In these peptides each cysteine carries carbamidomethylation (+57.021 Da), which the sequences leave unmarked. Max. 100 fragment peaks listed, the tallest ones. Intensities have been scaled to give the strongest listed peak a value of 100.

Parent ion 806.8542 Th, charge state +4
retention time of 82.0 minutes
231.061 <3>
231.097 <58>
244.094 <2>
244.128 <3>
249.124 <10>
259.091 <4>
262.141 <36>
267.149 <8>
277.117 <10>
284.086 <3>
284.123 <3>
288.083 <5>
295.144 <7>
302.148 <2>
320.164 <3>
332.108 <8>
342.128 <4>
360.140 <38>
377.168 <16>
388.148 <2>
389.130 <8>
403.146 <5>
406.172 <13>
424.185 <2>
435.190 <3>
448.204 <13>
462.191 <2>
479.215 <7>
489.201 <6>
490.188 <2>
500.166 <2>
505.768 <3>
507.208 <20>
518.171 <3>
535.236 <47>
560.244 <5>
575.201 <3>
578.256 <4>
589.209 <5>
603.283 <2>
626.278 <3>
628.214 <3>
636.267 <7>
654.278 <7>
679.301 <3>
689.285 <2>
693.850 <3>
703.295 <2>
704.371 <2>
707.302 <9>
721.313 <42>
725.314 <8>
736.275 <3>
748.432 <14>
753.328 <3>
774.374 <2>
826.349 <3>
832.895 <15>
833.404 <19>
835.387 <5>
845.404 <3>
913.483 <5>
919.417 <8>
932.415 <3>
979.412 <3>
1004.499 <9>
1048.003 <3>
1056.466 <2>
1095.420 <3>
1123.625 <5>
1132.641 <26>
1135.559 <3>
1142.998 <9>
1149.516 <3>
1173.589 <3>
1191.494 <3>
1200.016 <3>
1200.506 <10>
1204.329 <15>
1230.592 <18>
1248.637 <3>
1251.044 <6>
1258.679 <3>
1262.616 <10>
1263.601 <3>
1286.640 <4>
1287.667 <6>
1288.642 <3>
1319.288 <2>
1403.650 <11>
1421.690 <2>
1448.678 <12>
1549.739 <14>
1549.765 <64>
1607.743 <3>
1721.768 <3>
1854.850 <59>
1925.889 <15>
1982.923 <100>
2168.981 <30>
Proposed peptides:
1) TEEFFATDDGEGAW(kyn)DYRPEGILWSADDK	0.85
Elemental formula: C143H198N34O52 | Theoretical neutral mass: 3223.3894 Da | Precursor mass error: -0.5 ppm | Intensity explained: 74% | Source protein: Dipeptidyl-peptidase V (SMACR_04565, A0A8S9A5Q7) | Residues: 350-377 | Protein's organism: Sordaria macrospora | Measured neutral mass: 3223.388 Da | Stretches of unproven order: T1-E2, G10-E11, P18-E19, G20-L22, D27-K28
Peak identities: {"y2": 262.141, "y3": 377.168, "y4": 448.204, "y5": 535.236, "y6": 721.313, "y9": 1004.499, "y11": 1230.592, "y12^2": 693.850, "y13": 1549.765, "y14^2": 832.895, "y15": 1854.850, "y16": 1925.889, "y17": 1982.923, "y19": 2168.981, "y21^2": 1200.016, "b2": 231.097, "b3": 360.140, "b4": 507.208, "b5": 654.278, "b6": 725.314, "b7": 826.349, "y2-H2O": 244.128, "y6-H2O": 703.295, "y15-NH3^2": 919.417, "y21-NH3^2": 1191.494, "b3-H2O": 342.128, "b4-H2O": 489.201, "b5-H2O": 636.267, "b6-H2O": 707.302, "b10-H2O": 1095.420, "a4": 479.215, "a5": 626.278, "int DD": 231.061, "int GEG": 244.094, "int EF-CO": 249.124, "int EE": 259.091, "int FF-CO": 267.149, "int EF": 277.117, "int PEG": 284.123, "int DDG": 288.083, "int FF": 295.144, "int TDD": 332.108, "int TDDG": 389.130, "int ATDD": 403.146, "int EFF-H2O": 406.172, "int EFF": 424.185, "int FATD": 435.190, "y14^2 iso1": 833.404}

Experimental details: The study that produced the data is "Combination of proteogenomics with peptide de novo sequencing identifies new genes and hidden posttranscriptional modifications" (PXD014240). The sample under study is from Sordaria macrospora. Sample details: strain: R19027 (wild type); genotype: wild type; genome: PRJNA391581; material: mycelium; time: 7 days; medium: BMM liquid medium; method: trypsin digestion, pH 8. Proteolysis: trypsin.